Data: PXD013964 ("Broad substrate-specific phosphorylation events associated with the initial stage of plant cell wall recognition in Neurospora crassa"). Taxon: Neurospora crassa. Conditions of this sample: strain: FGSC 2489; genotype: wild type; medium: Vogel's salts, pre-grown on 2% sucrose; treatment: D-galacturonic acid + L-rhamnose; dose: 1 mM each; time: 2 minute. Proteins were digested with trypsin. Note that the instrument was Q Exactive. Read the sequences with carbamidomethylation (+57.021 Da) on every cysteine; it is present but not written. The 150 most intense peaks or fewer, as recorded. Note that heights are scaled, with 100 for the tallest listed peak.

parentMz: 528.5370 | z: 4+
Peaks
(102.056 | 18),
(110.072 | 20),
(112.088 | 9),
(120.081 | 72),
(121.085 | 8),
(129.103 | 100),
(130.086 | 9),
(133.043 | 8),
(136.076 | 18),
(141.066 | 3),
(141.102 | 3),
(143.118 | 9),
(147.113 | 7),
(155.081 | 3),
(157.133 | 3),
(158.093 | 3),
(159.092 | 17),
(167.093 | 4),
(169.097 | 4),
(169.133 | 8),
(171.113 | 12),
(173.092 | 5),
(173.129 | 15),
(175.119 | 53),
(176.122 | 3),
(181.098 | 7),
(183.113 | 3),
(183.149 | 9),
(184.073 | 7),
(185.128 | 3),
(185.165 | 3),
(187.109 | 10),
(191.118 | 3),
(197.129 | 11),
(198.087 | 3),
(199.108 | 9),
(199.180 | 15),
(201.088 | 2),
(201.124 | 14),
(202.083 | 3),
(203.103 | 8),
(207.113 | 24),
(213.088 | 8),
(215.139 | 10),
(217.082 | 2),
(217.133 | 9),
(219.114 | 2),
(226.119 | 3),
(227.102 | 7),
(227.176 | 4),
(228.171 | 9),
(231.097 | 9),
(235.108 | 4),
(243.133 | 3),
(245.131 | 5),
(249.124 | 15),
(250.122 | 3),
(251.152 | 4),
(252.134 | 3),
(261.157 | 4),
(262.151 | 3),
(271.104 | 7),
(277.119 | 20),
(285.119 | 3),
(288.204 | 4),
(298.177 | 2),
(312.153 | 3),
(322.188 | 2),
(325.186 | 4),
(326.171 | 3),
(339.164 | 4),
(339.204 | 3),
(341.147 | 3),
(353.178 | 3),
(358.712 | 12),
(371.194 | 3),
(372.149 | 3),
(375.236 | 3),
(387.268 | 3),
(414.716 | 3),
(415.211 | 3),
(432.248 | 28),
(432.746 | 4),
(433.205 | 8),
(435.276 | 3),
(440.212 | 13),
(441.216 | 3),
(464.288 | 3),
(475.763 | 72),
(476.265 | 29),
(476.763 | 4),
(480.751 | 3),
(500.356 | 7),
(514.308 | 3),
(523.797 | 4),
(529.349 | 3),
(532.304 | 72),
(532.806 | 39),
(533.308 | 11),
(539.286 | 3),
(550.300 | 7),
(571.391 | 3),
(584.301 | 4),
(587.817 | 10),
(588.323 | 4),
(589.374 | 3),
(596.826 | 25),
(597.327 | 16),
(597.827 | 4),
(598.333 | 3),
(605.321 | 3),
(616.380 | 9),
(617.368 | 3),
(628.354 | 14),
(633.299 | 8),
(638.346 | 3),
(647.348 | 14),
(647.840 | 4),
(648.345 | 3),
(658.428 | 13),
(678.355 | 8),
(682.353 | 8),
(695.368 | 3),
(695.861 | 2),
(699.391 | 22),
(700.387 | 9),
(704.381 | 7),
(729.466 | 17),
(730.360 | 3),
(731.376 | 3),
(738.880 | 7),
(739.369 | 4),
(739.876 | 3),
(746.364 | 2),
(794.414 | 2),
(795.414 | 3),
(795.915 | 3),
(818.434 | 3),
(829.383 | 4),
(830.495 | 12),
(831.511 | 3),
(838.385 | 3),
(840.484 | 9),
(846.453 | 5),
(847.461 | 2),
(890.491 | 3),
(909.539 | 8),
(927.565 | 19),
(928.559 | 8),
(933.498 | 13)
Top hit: VKFELSNTELSFANSLRR, confident
Chemical formula: C93H151N27O29; Calculated mass: 2110.1171 Da; Mass error: +0.8 ppm; Matched intensity: 44%; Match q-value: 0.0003; Taxon: Neurospora crassa; Neutral mass: 2110.119 Da
Annotated peaks: imm(E) (102.056); imm(R-NH3) (112.088); imm(F) (120.081); imm(F) isotope (121.085); y1-NH3 (158.093); y1 (175.119); y1 isotope (176.122); b2 (228.171); y6++ (358.712); b3 (375.236); y7++ (432.248); y7++ isotope (432.746); y8++ (475.763); y8++ isotope (476.265); y8++ 2nd isotope (476.763); y4-NH3 (514.308); y9-NH3++ (523.797); y9++ (532.304); y9++ isotope (532.806); y9++ 2nd isotope (533.308); y10-H2O++ (587.817); y10-H2O++ isotope (588.323); a5 (589.374); y10++ (596.826); y10++ isotope (597.327); y10++ 2nd isotope (597.827); y10++ 3rd isotope (598.333); b5 (617.368); y5-NH3 (628.354); y11-H2O++ (638.346); y11++ (647.348); y12-H2O++ (695.368); y12-NH3++ (695.861); y6-NH3 (699.391); precursor+++ (704.381); y13-H2O++ (738.880); y13-NH3++ (739.369); y13-NH3++ isotope (739.876); b7 (818.434); y7-NH3 (846.453); y7-NH3 isotope (847.461); y8-NH3 (933.498)